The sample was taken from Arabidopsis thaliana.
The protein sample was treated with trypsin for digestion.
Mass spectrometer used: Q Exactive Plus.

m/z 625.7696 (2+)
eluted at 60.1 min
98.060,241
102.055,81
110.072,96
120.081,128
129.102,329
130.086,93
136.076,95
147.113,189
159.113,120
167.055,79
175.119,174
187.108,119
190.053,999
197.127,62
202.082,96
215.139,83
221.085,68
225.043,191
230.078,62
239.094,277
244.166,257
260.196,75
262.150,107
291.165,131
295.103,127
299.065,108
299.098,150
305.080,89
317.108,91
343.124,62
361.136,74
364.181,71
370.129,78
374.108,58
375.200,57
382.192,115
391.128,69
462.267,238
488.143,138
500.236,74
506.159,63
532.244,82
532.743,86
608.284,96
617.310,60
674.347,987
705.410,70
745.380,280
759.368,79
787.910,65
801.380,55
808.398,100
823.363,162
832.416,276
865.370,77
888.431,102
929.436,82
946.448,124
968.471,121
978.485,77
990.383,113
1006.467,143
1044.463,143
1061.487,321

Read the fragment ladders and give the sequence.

Precursor: m/z 625.7696; charge: 2+; neutral mass: 1249.525 Da.

y fragments, read from the C-terminus, starting with one water and one proton (19.018):
y1 175.119: +156.101 = R
y2 262.150: +87.031 = S
y4 462.267: +200.117 = a gap (could be L/I + S, or T + V, in either order)
y6 674.347: +212.080 = a gap (could be D + P, in either order)
y7 745.380: +71.033 = A
y8 832.416: +87.036 = S
y10 1061.487: +229.071 = a gap (could be D + N, in either order)
Whole peptide (MH+) minus the last y ion: 189.04 = M(+15.99) with the terminal +42.01

b ladder as read from the N-terminus, with a proton (1.007) as the base:
b1 190.053: +189.046 = M(+15.99) with the terminal +42.01
b2 305.080: +115.027 = D
b4 506.159: +201.079 = a gap (could be N + S, in either order)

Between the cleavages of b 305.080 and y 832.416, by the precursor mass: 114.04 = N

Combined: [Acetyl]-M[Oxidation]DNSA[gap 212.080][gap 200.117]SR. These steps give only the mass of each gap.

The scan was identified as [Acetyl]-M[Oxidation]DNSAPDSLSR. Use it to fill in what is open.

PD accounts for the 212.080 gap (calc. 212.080).
SL accounts for the 200.117 gap (calc. 200.116).
Whole peptide: calculated 1249.524 Da, measured 1249.525.

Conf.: confident, 99%
Matched peaks: 190.053 b1 | 674.347 y6 | 1061.487 y10 | 745.380 y7 | 832.416 y8 | 462.267 y4 | 175.119 y1 | 299.098 internal-DNS-H2O | 1044.463 y10-NH3 | 488.143 b4-H2O | 262.150 y2 | 202.082 internal-NS | 317.108 internal-DNS | 305.080 b2 | 929.436 y9-NH3 | 500.236 internal-PDSLS | 391.128 a3 | 506.159 b4 | 230.078 internal-DN